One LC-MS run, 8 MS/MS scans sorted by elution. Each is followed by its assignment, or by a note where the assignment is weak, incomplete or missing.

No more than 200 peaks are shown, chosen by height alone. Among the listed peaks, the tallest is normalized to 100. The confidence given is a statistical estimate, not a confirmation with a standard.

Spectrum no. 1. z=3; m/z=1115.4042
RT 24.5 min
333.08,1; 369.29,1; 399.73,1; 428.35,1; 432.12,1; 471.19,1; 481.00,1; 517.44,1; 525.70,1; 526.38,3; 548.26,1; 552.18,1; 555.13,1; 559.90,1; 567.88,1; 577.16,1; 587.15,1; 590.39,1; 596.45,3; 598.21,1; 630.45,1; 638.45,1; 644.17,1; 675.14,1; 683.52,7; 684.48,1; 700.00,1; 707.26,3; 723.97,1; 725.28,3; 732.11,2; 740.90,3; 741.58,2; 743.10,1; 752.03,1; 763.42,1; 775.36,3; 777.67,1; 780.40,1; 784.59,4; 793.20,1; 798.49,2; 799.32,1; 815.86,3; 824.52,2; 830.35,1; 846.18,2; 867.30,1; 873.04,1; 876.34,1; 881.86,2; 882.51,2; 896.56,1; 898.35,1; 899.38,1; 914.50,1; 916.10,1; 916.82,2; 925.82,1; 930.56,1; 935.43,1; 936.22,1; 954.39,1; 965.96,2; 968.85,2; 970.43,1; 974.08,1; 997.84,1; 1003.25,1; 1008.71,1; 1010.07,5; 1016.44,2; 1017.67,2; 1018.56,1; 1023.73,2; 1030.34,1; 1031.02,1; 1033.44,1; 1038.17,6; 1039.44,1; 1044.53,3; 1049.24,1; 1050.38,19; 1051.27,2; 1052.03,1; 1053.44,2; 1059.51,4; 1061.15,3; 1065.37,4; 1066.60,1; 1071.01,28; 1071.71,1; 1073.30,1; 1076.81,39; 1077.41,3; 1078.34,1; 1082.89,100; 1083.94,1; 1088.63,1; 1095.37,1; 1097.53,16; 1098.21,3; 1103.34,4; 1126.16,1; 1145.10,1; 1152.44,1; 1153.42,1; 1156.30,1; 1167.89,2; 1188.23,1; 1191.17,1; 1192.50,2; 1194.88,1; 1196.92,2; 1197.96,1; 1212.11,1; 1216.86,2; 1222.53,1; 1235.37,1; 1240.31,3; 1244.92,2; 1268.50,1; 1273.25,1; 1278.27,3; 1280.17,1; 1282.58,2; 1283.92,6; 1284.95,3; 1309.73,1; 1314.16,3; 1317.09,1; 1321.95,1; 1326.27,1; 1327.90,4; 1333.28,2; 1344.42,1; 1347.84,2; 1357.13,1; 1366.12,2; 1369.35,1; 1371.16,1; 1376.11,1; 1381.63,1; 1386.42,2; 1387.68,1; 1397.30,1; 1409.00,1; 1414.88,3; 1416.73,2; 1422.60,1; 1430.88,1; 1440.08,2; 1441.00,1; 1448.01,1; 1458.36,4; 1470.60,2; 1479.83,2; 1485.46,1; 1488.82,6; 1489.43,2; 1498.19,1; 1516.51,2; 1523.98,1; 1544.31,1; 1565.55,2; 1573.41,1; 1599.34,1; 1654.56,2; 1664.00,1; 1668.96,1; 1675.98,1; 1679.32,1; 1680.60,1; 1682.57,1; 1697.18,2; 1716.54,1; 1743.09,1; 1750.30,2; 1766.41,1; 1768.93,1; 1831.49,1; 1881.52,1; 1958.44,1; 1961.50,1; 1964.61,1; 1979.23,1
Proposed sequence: VTNDSSSSSSSSSSDS[Phospho]DS[Phospho]DGEEHDSDRAPPR
Estimated confidence: 0.30
Runners-up: VTNDSSSSSSSSSS[Phospho]DSDS[Phospho]DGEEHDSDRAPPR (0.25); VTNDSSSSSSSSS[Phospho]SDSDS[Phospho]DGEEHDSDRAPPR (0.15); VTNDSSSSSSS[Phospho]SSSDSDS[Phospho]DGEEHDSDRAPPR (0.05); something else (0.25)
Same sequence; the site is what is uncertain.
Fragment annotation for the leading candidate:
  1082.89 parent-H3PO4+++
  1076.81 y30-H2O+++ or y30-NH3+++
  1050.38 y9+
  683.52 y12++
  1283.92 y23++
  1458.36 y27++
  1061.15 y19-H3PO4++
  1240.31 y22++
  740.90 y13++
  596.45 y5+
  775.36 y14-H3PO4++
  1017.67 y18-H3PO4++
  824.52 y14++
  1051.27 y9+ 13C

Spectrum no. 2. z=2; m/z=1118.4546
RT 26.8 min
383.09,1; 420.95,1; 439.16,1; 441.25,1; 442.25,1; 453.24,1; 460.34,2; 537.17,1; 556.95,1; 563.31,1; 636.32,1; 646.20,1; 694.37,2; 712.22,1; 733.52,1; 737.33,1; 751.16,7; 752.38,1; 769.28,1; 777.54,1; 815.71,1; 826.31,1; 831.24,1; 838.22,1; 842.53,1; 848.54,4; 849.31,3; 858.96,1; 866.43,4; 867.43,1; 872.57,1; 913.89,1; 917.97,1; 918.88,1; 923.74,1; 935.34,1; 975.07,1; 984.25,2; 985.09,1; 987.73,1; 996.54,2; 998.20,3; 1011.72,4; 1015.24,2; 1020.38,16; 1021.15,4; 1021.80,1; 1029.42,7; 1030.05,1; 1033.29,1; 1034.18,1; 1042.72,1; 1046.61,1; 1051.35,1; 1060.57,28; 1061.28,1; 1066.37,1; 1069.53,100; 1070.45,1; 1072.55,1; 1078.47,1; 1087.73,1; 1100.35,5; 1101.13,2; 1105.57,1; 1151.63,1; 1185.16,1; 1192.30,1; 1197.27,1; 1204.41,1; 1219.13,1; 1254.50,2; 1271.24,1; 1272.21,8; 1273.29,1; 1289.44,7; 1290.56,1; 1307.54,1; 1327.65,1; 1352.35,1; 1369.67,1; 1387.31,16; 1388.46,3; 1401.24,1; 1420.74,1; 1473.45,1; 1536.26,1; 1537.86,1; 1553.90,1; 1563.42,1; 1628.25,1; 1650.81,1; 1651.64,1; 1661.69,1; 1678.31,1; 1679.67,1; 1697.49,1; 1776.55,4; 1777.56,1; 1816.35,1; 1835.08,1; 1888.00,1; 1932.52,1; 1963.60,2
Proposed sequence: VAAAAGSGPS[Phospho]PPC[Carbamidomethyl]S[Phospho]PGHDRER
Estimated confidence: 0.90
Runners-up: none found
Protein's organism: Mus musculus
Order not shown by the fragments: V1-A3, A4-S10, P11-S14, P15-D18, R19-R21
Fragment annotation:
  1069.53 parent-H3PO4++
  1387.31 y11+
  1020.38 y20-H3PO4++
  1272.21 b14-H3PO4+ or y10-H2O+
  1289.44 y11-H3PO4+
  848.54 b11-H3PO4+
  866.43 y7+
  1776.55 b18+
  1388.46 y11+ 13C
  998.20 y18++
  1963.60 b20-H3PO4+
  984.25 y19-H3PO4++
  1290.56 y11-H3PO4+ 13C
  867.43 y7+ 13C

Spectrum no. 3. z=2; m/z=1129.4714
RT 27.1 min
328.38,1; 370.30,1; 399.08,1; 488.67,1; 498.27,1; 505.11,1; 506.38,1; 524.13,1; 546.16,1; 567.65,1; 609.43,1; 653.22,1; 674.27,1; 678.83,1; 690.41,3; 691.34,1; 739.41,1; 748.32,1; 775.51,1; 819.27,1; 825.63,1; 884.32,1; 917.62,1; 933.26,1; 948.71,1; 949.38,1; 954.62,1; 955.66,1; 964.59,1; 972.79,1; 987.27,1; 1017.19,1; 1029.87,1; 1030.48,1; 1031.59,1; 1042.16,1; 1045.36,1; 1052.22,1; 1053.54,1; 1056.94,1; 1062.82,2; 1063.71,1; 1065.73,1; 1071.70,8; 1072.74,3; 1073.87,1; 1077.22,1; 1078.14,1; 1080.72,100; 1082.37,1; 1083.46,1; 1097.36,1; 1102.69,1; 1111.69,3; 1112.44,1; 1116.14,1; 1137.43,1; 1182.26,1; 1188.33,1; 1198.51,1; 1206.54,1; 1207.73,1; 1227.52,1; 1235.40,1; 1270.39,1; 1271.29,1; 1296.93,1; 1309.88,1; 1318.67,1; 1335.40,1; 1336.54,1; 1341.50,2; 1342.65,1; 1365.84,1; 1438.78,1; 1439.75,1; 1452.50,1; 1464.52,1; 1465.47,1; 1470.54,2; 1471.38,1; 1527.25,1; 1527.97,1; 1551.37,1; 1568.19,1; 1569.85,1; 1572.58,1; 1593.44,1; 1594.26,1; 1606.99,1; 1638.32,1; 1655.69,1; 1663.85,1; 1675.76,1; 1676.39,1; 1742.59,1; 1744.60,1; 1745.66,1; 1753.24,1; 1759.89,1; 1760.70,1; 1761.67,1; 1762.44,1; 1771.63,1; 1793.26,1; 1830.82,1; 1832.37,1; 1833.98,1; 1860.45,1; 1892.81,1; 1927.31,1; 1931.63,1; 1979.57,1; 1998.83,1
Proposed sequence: KAQAVS[Phospho]EEEEEEEGQSSSPK
Estimated confidence: 0.85
Runners-up: something else (0.15)
Protein's organism: Mus musculus
Order not shown by the fragments: K1-E13, G14-K20
Fragment annotation:
  1080.72 parent-H3PO4++
  690.41 y7+
  691.34 y7+ 13C

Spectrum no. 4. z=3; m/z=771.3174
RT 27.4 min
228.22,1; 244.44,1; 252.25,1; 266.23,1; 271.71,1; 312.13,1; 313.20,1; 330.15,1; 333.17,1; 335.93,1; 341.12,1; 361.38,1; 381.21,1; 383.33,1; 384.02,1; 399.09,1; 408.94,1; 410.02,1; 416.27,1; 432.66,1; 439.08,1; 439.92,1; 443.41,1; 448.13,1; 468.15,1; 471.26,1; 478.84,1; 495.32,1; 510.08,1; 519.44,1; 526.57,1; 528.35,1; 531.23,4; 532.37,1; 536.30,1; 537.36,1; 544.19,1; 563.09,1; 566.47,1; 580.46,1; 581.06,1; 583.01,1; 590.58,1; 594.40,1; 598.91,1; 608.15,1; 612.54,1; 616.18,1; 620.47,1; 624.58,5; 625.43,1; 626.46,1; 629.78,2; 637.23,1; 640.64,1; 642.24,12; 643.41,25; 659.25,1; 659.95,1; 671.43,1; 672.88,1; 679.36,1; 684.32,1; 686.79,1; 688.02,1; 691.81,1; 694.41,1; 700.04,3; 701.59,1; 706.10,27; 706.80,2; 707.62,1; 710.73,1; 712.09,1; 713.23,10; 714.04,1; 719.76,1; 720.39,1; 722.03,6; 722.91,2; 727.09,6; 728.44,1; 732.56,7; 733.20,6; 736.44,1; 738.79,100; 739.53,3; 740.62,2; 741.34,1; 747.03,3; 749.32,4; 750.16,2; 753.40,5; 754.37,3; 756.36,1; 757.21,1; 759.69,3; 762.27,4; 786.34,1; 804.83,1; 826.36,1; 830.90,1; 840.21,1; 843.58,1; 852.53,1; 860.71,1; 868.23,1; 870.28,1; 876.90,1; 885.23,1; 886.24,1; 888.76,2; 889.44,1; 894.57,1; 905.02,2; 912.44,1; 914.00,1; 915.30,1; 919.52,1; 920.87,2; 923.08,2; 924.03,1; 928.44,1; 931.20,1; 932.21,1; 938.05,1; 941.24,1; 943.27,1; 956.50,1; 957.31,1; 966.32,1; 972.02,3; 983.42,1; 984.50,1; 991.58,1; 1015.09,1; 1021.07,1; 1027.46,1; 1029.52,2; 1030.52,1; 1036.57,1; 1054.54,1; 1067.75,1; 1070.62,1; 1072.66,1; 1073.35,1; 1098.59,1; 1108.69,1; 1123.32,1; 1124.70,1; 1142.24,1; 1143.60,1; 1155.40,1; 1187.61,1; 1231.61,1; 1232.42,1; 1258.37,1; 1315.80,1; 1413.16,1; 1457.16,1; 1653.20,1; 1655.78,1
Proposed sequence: RDS[Phospho]SESQLAST[Phospho]ESDKPTTGR
Estimated confidence: 0.15
Runners-up: RDS[Phospho]SESQLAS[Phospho]TESDKPTTGR (0.15); RDSS[Phospho]ESQLAST[Phospho]ESDKPTTGR (0.10); RDSS[Phospho]ESQLAS[Phospho]TESDKPTTGR (0.10); something else (0.50)
Same sequence; the site is what is uncertain.
Fragment annotation for the leading candidate:
  738.79 parent-H3PO4+++
  642.24 y6-NH3+
  722.03 y13++
  531.23 y5+
  972.02 y18-H3PO4++
  1029.52 y19-H3PO4++
  888.76 y17-H3PO4++
  532.37 y5+ 13C

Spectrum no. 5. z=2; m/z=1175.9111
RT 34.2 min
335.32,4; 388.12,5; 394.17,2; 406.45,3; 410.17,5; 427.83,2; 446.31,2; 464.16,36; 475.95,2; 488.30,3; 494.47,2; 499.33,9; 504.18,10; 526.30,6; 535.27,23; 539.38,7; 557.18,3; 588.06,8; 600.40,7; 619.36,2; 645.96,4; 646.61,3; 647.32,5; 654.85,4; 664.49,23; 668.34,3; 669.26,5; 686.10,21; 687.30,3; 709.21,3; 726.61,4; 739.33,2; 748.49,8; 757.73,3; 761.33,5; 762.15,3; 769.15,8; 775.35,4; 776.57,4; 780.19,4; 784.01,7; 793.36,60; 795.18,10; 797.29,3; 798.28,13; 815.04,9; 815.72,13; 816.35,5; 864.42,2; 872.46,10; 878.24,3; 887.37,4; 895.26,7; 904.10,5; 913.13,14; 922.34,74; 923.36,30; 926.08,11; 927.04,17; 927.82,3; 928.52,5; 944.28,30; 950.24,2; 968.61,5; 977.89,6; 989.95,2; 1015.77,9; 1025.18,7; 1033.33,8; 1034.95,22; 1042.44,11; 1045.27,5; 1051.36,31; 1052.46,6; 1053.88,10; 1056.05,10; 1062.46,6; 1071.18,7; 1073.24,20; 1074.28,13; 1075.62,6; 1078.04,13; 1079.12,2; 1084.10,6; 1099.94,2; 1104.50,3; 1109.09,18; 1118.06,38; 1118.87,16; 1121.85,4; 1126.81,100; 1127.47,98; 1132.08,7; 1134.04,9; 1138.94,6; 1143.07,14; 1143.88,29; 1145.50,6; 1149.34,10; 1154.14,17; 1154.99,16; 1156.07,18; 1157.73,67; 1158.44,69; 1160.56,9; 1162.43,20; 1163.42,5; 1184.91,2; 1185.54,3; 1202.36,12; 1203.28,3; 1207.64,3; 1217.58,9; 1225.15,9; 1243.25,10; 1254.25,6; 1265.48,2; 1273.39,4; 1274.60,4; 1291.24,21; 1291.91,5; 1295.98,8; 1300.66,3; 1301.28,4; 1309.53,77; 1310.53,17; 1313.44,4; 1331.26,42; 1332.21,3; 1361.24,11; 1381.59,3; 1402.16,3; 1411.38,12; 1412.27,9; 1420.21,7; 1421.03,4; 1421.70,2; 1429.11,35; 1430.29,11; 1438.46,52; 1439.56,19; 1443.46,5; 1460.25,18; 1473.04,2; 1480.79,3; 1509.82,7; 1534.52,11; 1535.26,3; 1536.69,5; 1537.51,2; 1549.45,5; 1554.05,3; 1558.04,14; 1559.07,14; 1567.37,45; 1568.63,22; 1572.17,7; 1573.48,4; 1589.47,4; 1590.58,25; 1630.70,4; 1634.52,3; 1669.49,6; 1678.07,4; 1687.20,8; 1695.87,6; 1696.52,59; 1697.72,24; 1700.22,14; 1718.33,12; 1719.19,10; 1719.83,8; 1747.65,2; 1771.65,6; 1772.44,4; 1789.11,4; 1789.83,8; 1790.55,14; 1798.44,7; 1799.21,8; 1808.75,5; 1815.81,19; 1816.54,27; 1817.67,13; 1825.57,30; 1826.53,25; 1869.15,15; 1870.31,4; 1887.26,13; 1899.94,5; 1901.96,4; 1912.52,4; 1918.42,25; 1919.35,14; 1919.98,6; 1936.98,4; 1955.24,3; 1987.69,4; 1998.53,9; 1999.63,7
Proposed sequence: S[Phospho]DNEEEEEEEEEEEAESTK
Estimated confidence: 0.99
Runners-up: none found
Protein's organism: Mus musculus
Order not shown by the fragments: S1-D2, N3-E4, S17-K19
Fragment annotation:
  1126.81 parent-H3PO4++
  1309.53 y11+
  922.34 y8+
  793.36 y7+
  1696.52 y14+
  1438.46 y12+
  1567.37 y13+
  1331.26 b11-H3PO4+
  464.16 y4+
  1429.11 b11+
  1051.36 y9+
  944.28 b8-H3PO4+
  923.36 y8+ 13C
  1825.57 y15+
  1816.54 b14+
  1826.53 y15+ 13C
  1697.72 y14+ 13C
  535.27 y5+
  664.49 y6+
  1034.95 y17++
  686.10 b6-H3PO4+
  1073.24 b9-H3PO4+
  1162.43 y10-H2O+
  1439.56 y12+ 13C
  1154.14 b9-NH3+
  1310.53 y11+ 13C
  913.13 b7+
  1074.28 b9-H3PO4+ 13C
  1817.67 b14+ 13C
  1411.38 b11-H2O+
  1202.36 b10-H3PO4+
  1430.29 b11+ 13C
  1042.44 b8+
  815.04 b7-H3PO4+
  1412.27 b11-H2O+ 13C
  1998.53 b16-H2O+
  1033.33 y9-H2O+
  1025.18 b8-NH3+
  895.26 b7-H2O+
  1798.44 b14-H2O+
  1052.46 y9+ 13C
  1669.49 b13-H2O+
  1549.45 y13-H2O+
  335.32 y3+
  1589.47 b13-H3PO4+
  557.18 b5-H3PO4+
  1203.28 b10-H3PO4+ 13C
  1332.21 b11-H3PO4+ 13C

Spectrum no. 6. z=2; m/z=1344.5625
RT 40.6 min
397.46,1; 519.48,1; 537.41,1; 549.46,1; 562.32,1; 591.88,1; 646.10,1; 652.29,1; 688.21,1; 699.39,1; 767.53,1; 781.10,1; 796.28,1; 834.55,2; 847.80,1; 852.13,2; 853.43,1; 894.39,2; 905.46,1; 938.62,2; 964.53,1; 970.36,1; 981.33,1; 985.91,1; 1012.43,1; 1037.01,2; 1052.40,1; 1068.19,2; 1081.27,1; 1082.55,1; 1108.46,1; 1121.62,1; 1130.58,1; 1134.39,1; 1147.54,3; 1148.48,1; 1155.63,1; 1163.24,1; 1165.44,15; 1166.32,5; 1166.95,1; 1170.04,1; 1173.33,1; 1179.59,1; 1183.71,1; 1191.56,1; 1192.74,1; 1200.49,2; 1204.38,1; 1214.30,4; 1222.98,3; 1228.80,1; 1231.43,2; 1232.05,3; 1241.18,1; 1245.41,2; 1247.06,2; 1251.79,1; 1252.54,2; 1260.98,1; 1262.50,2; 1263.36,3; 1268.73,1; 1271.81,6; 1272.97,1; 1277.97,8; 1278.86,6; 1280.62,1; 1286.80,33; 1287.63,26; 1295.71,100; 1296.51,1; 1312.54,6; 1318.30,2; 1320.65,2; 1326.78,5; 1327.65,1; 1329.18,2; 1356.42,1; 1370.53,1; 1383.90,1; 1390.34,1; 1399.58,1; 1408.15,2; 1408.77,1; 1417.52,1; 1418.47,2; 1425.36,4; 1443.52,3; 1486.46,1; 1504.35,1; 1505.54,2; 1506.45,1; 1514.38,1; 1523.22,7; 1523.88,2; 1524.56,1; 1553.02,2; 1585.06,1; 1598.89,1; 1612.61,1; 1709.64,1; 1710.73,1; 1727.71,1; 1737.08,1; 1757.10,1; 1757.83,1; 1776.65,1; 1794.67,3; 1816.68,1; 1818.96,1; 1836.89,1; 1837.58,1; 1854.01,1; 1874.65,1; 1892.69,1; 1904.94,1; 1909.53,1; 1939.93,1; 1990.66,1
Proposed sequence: S[Phospho]QEEPKDTFEHDPSESIDEFNK
Estimated confidence: 0.85
Runners-up: something else (0.15)
Protein's organism: Mus musculus
Order not shown by the fragments: S1-D7, T8-D12, P13-F20, N21-K22
Fragment annotation:
  1295.71 parent-H3PO4++
  1165.44 y10+
  1166.32 y10+ 13C
  1214.30 b20++
  1425.36 b12-H3PO4+
  1794.67 y15+
  1147.54 y10-H2O+
  1263.36 y11-NH3+
  1262.50 y11-H2O+
  1148.48 y10-H2O+ 13C
  796.28 b7-H3PO4+

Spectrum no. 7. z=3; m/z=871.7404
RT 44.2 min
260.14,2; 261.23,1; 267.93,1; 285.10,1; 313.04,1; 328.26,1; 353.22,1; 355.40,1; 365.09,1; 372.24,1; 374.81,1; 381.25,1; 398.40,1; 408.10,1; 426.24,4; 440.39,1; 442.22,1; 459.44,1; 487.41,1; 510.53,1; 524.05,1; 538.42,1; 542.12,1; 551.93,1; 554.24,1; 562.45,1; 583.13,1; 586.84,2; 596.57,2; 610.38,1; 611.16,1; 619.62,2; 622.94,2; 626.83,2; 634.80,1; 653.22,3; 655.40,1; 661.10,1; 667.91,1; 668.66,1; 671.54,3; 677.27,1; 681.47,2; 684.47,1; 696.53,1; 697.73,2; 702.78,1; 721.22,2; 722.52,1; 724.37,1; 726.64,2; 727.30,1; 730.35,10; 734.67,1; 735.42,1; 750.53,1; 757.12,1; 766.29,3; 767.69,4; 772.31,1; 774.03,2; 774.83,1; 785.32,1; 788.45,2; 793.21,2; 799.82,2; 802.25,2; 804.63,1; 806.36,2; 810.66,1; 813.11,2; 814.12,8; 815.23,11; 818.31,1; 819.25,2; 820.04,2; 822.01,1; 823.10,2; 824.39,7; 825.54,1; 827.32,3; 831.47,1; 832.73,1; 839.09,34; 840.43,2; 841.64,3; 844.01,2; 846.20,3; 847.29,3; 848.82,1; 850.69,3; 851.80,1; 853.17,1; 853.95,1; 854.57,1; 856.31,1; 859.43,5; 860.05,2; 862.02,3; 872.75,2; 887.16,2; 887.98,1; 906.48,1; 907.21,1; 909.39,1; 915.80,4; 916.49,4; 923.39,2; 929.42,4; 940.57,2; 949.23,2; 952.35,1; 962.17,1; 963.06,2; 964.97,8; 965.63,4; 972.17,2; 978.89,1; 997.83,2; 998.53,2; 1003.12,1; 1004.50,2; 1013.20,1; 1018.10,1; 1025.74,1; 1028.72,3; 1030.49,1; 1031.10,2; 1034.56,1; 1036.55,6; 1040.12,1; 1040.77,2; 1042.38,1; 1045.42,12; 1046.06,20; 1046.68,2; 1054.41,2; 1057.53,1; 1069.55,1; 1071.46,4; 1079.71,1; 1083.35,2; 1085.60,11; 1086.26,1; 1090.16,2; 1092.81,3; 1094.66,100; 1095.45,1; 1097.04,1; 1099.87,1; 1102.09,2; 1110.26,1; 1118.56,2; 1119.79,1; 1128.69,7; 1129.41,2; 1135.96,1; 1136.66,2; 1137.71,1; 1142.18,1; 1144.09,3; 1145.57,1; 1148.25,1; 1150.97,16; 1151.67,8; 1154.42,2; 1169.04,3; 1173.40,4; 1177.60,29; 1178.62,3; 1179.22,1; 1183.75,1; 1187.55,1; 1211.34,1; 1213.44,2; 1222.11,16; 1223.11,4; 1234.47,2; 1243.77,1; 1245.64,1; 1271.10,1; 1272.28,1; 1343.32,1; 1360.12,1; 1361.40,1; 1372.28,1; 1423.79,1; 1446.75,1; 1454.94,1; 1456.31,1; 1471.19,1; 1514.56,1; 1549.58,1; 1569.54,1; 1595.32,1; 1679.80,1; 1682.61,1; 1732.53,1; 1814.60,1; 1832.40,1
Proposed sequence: VAAALPGMESTQDRS[Phospho]REDMIDIK
Estimated confidence: 0.95
Runners-up: none found
Protein's organism: Mus musculus
Order not shown by the fragments: V1-A2, G7-E9, T11-D21, I22-K23
Fragment annotation:
  1094.66 y18++
  839.09 parent-H3PO4+++
  1177.60 b21++ or y20-H2O++
  1046.06 y17++
  1222.11 y21++
  1150.97 y19++
  1045.42 y18-H3PO4++
  1085.60 y18-H2O++
  815.23 y21+++
  730.35 y18+++
  1128.69 b21-H3PO4++
  1173.40 y21-H3PO4++
  1071.46 b20-H3PO4++
  426.24 b5+
  827.32 b16-H3PO4++
  260.14 y2+
  1102.09 y19-H3PO4++
  840.43 b9+
  844.01 y13++

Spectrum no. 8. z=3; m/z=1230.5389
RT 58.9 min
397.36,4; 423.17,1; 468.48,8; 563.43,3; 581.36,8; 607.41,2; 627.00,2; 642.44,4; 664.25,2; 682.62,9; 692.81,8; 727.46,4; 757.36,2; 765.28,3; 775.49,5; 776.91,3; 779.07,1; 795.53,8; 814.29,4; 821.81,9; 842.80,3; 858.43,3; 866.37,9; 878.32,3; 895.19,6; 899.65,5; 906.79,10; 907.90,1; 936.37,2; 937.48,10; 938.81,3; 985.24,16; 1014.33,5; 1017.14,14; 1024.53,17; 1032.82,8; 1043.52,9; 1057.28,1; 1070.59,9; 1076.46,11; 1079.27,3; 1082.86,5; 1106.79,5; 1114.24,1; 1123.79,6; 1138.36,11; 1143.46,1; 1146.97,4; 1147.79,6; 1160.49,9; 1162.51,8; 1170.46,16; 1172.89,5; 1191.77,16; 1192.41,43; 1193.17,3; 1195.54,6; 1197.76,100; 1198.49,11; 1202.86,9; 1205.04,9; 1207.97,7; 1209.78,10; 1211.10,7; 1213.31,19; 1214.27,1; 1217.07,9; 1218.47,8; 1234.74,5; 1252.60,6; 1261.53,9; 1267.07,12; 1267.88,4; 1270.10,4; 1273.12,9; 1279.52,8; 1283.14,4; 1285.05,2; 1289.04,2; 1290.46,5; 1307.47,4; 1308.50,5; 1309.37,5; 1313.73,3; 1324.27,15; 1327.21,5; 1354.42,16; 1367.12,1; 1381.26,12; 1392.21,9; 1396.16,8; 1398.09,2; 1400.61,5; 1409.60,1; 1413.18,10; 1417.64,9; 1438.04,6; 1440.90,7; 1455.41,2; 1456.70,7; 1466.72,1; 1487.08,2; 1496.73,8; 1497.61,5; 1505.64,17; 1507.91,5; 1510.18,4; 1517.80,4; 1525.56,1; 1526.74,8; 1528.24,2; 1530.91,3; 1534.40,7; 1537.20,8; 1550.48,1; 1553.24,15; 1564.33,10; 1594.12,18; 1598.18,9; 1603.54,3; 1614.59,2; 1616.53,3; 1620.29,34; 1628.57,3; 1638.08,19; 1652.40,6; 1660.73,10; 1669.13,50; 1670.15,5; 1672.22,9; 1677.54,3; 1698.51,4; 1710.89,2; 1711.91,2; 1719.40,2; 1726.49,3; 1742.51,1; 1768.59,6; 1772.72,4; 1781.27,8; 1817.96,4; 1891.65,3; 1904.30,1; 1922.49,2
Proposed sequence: NHTPMVINS[Phospho]DTDEEEEEEEEEVSAALTLAHLK
Estimated confidence: 0.90
Runners-up: NHTPMVINSDT[Phospho]DEEEEEEEEEVSAALTLAHLK (0.05)
Same sequence; the site is what is uncertain.
Protein's organism: Mus musculus
Order not shown by the fragments: N1-T3, P4-V6, I7-N8, S9-T11, D12-E20, T27-L28, A29-K32
Fragment annotation for the leading candidate:
  1197.76 parent-H3PO4+++
  1669.13 y29++
  1192.41 b11-H3PO4+ or y31+++
  1620.29 y29-H3PO4++ or y28++
  1638.08 b29-H2O++
  1024.53 y10+
  1505.64 y26++
  1191.77 y21-H2O++
  1170.46 b20-H3PO4++
  1017.14 b17-H2O++
  937.48 y9+
  866.37 y8+
  1598.18 b29-H3PO4++
  682.62 y6+
  1392.21 y24++
  795.53 y7+
  468.48 y4+
  1456.70 y26-H3PO4++
  1252.60 y12+
  1123.79 y11+
  1290.46 b11+
  1307.47 b12-H3PO4+

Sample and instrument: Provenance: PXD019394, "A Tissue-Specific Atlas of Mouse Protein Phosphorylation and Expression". The sample under study is from Mus musculus. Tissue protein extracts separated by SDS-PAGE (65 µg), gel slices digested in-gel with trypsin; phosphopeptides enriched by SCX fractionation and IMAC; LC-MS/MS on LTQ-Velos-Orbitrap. Experimental condition: run type: fraction series; material: testis; extract: phosphopeptides, SCX-IMAC enrichment; fraction: 10. Digestion enzyme: trypsin. The experiment used CID for fragmentation. The fragment scans are low resolution (about ±0.5 m/z).